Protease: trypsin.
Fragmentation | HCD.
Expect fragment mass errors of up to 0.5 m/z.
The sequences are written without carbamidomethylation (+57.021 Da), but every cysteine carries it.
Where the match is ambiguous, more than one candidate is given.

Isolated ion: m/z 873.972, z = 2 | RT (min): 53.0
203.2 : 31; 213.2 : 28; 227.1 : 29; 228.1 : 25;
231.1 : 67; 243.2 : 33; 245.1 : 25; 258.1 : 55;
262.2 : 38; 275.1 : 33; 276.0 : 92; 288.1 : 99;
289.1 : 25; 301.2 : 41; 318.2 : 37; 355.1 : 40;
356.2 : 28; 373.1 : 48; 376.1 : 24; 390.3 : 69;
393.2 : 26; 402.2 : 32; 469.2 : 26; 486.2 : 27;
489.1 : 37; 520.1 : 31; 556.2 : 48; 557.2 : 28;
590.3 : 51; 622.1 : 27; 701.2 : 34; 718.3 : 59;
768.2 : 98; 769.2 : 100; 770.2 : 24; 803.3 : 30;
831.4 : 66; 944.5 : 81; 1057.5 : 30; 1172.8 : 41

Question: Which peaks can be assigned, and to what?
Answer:
y_2	275.1
b_3	318.2
y_3	390.3
y_5	590.3
y_6	718.3
b_7	803.3
y_7	831.4
y_8	944.5
y_9	1057.5
y_10	1172.8

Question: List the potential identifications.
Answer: GIFQEDILIQTVDQK
Match confidence: 0.99

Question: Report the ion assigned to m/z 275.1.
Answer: The peak at m/z 275.1 belongs to y_2, i.e. the last 2 residues (QK), charge 1+.

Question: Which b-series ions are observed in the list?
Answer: b3 and b7.

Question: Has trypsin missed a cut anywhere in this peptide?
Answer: None were missed.

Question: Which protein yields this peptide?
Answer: Uncharacterized lipoprotein YfjD (yfjD, O31555), residues 114 to 128.